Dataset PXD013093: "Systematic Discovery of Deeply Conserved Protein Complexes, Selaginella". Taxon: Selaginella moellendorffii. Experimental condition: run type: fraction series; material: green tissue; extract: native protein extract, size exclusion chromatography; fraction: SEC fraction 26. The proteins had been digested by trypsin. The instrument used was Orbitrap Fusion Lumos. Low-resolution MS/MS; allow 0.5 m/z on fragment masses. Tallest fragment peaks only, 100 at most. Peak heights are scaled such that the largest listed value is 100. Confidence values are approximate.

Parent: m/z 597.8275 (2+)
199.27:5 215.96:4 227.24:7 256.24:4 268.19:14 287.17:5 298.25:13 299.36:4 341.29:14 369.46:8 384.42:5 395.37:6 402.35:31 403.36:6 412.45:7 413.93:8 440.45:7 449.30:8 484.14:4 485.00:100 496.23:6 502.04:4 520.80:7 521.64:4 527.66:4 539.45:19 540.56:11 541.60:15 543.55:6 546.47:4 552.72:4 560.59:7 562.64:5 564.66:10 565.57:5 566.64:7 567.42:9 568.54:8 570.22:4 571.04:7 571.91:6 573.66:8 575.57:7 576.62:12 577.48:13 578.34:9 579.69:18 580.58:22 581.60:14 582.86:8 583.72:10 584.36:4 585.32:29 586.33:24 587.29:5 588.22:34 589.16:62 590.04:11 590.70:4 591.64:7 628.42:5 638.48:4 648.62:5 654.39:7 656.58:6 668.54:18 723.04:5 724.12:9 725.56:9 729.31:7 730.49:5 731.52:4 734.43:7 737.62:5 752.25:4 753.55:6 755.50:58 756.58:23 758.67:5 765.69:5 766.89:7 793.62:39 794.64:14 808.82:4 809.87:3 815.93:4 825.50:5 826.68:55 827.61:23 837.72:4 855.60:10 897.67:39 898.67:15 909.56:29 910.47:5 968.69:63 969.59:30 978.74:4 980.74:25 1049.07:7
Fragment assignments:
- 199.27: a2+
- 298.25: b3+
- 369.46: b4+
- 384.42: y4-H2O+
- 402.35: y4+
- 403.36: y4+ isotope
- 412.45: a5+
- 413.93: y8++
- 440.45: b5+
- 485.00: y10++
- 539.45: y5+
- 541.60: y11++
- 589.16: prec-H2O++
- 638.48: b7-H2O+
- 656.58: b7+
- 668.54: y6+
- 737.62: y7-H2O+
- 755.50: y7+
- 756.58: y7+ isotope
- 793.62: b8+
- 794.64: b8+ isotope
- 826.68: y8+
- 827.61: y8+ isotope
- 897.67: y9+
- 898.67: y9+ isotope
- 968.69: y10+
- 969.59: y10+ isotope
Likeliest peptide: LLAAASEHPSAK
P(correct): 99%
Molecular formula: C52H87N15O17
Theoretical neutral mass: 1193.6404 Da
Matched intensity: 52%
Backbone bonds with an ion: 8 of 11
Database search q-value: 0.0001
Neutral mass: 1193.640 Da